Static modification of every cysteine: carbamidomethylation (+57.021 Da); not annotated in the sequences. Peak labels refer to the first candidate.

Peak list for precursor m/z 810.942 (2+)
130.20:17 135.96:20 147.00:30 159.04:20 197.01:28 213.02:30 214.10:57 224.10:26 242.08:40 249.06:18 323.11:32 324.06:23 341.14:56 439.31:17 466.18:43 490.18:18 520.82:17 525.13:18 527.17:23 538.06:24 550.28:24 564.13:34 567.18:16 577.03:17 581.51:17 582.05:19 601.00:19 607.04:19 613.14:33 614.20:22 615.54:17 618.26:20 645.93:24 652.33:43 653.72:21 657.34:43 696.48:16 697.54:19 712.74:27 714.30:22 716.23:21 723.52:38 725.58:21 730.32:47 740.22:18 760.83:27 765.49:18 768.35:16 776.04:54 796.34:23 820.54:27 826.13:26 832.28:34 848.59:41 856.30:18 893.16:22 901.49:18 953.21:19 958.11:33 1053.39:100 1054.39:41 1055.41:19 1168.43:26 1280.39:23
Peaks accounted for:
ion	m/z
Y immonium	135.96
y1	147.00
a2	214.10
b2-H2O	224.10
b2	242.08
b3-H2O	323.11
b3	341.14
y4	466.18
y9²⁺	527.17
b5-H2O	550.28
y5	613.14
y6	714.30
y9	1053.39
y9+i	1054.39
First choice: QIVLNPQNTFYGVK [99%]
Modified residues: none; Chemical formula: C75H117N19O21; Theoretical neutral mass: 1619.8671 Da; Share of listed intensity explained: 31%; Backbone bonds with an ion: 7 of 13; Protein: Chaperone protein DnaK (dnaK, Q10XJ2); Protein positions: 57-70; Species: Trichodesmium erythraeum

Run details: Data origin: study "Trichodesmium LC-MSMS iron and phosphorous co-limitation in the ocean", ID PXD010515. The material is from Trichodesmium erythraeum IMS101. Recorded for this sample: strain: IMS101. The digestion used trypsin. The mass spectrometer used for acquisition was Orbitrap Fusion. Expect fragment mass errors of up to 0.5 m/z.